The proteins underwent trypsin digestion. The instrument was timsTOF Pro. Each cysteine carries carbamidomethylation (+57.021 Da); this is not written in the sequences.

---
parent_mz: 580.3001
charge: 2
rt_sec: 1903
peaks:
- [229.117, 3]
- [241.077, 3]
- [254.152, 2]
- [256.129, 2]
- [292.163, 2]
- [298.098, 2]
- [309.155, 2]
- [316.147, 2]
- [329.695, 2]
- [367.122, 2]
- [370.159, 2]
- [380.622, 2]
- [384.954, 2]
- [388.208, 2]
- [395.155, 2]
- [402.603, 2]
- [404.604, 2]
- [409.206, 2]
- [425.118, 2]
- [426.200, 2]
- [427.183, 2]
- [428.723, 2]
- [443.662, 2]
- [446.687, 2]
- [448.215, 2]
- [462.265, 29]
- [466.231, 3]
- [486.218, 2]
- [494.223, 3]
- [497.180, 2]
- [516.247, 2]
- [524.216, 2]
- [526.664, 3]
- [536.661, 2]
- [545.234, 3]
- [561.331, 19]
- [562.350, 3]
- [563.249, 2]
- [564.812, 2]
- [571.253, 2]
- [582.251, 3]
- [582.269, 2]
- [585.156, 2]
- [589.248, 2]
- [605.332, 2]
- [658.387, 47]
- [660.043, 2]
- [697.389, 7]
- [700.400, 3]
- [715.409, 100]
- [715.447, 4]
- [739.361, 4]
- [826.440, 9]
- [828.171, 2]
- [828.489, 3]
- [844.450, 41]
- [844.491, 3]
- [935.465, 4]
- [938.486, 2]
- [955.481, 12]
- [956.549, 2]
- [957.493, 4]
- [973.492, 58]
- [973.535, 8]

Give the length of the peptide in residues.
A total of 11 residues.

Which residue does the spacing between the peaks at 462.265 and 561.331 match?
gap=99.066; residue=valine (V); residue mass=99.068

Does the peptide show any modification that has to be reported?
Nope.

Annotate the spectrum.
y4+ = 462.27; y5+ +V = 561.33; y6+ +P = 658.39; y6++ = 329.70; y7+ +G = 715.41; y8+ +E = 844.45; y9+ +E = 973.49; b3+ +SVE = 316.15; y7-H2O+ = 697.39; y8-H2O+ = 826.44; y9-H2O+ = 955.48; b4-H2O+ = 427.18; internal-VE = 229.12

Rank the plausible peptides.
SVEEGPVSLSR 99%

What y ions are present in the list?
y4, y5, y6, y7, y8 and y9.

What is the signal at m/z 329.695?
The ion at m/z 329.695 is y6++, corresponding to the last 6 residues (PVSLSR), charge 2+.